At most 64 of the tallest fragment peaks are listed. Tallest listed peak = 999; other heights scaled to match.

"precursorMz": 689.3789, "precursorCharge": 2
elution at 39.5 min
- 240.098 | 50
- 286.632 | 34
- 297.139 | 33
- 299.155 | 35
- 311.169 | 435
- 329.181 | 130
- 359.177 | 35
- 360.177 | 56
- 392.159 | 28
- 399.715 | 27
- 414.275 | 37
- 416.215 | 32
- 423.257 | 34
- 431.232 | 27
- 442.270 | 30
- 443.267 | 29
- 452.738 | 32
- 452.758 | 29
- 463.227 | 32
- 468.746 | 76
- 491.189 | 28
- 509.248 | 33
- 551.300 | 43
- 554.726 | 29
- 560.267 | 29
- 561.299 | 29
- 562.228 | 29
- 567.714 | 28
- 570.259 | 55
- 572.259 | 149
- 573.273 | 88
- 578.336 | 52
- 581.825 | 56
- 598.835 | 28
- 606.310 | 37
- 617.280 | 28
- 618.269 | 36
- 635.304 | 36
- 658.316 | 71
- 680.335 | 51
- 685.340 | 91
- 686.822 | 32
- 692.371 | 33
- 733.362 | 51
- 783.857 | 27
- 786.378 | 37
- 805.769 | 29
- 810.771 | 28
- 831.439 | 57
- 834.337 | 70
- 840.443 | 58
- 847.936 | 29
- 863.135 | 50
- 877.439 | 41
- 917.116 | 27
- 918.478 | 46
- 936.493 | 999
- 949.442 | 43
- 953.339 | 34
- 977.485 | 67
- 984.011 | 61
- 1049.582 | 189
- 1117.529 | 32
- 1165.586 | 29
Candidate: VTQIPFNFQVGK (0.90)
Molecular formula: C65H100N16O17
Cleavages seen: 4 of 11
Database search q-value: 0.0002
Protein: beta-N-acetylhexosaminidase (CCNA_00456, A0A0H3C3S4)
Protein's organism: Caulobacter vibrioides
Observed mass: 1376.743 Da
Stretches of unproven order: V1-Q3, P5-F6, F8-K12
Matched peaks:
- b3-H2O, 311.169
- b3, 329.181
- b4, 442.270
- y8(2+), 468.746
- y5-NH3, 561.299
- y5, 578.336
- y6, 692.371
- internal PFNFQV, 733.362
- y8, 936.493
- y9, 1049.582

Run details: Sample: Caulobacter vibrioides NA1000. Digestion protease: trypsin. MS instrument: timsTOF Pro.